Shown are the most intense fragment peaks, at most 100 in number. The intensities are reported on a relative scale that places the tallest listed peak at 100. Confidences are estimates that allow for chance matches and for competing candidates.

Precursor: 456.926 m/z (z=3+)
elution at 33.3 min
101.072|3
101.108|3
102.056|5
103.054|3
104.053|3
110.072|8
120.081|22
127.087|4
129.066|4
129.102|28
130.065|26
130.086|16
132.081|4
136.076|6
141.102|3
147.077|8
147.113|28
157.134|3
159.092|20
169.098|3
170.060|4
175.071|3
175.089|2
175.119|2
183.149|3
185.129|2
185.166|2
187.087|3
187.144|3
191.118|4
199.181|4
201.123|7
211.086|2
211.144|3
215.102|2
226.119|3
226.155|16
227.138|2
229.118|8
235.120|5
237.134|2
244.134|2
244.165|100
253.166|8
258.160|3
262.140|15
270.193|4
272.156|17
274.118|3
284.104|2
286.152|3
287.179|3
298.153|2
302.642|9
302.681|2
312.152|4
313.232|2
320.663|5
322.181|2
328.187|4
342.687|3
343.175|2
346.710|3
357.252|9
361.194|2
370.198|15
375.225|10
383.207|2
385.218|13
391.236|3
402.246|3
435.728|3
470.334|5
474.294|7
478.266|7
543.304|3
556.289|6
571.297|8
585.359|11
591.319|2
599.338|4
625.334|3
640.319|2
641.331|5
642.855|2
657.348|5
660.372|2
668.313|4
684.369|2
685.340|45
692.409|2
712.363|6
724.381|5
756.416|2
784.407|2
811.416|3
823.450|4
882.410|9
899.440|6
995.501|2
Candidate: LRDWNVDLIPK
Estimated confidence: 0.99
Formula: C63H101N17O17; Bonds covered: 9 of 10; Protein: Rab GDP dissociation inhibitor (EmuJ_000767200, A0A068YD19); Taxon: Echinococcus multilocularis; Order taken from the database: L1-R2
Annotated peaks:
- y1, 147.113
- y2, 244.165
- y3, 357.252
- y4, 470.334
- y5, 585.359
- b2, 270.193
- b3, 385.218
- b4, 571.297
- b4++, 286.152
- b5, 685.340
- b5++, 343.175
- b6, 784.407
- b7, 899.440
- y1-H2O, 129.102
- y1-NH3, 130.086
- y2-H2O, 226.155
- y2-NH3, 227.138
- b2-NH3, 253.166
- b2-NH3++, 127.087
- b5-NH3, 668.313
- b7-NH3, 882.410
- b8-NH3, 995.501
- a4, 543.304
- a5, 657.348
- a6, 756.416
- internal IP-CO, 183.149
- internal DL-CO, 201.123
- internal IP, 211.144
- internal VD, 215.102
- internal DL, 229.118
- internal VDL, 328.187
- immonium K, 101.108
- immonium W, 159.092

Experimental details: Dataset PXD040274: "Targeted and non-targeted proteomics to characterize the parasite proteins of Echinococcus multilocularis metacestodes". Sample: Echinococcus multilocularis. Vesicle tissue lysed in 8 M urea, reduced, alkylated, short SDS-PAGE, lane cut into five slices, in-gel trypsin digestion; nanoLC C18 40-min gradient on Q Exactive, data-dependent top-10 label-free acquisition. Experimental condition: material: metacestode vesicle tissue; method: nanoLC C18, Q Exactive, data-dependent label-free. The protein sample was treated with trypsin for digestion. The experiment used HCD for fragmentation.